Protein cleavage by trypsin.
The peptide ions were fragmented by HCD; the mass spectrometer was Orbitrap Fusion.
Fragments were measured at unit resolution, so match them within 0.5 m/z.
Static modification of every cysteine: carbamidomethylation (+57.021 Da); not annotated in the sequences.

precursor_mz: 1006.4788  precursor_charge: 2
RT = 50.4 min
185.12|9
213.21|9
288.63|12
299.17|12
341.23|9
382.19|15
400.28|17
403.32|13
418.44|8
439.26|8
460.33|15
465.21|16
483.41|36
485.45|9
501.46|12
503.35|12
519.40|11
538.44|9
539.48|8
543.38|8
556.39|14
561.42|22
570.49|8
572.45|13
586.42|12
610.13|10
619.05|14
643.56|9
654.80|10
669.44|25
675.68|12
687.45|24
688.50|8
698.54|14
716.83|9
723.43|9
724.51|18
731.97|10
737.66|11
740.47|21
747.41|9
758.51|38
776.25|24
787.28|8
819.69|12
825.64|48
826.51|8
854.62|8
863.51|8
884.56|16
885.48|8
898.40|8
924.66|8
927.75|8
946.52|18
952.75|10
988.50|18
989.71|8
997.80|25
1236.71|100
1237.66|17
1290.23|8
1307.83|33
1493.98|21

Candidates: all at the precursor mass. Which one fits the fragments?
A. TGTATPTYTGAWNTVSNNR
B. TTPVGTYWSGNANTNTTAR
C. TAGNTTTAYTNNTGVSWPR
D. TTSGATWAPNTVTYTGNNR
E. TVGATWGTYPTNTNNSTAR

D, sequence TTSGATWAPNTVTYTGNNR.

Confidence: 99%
Fragment assignments:
  185.12 b2-H2O
  400.28 b5-H2O
  403.32 y3
  418.44 b5
  460.33 y4
  501.46 b6-H2O
  519.40 b6
  543.38 y5-H2O
  561.42 y5
  570.49 y10^2+
  619.05 y11^2+
  687.45 b7-H2O
  688.50 b7-H2O isotope
  724.51 y6
  747.41 y13^2+
  758.51 b8-H2O
  825.64 y7
  826.51 y7 isotope
  924.66 y8
  997.80 precursor-H2O^2+
  1236.71 y11
  1237.66 y11 isotope
  1307.83 y12
  1493.98 y13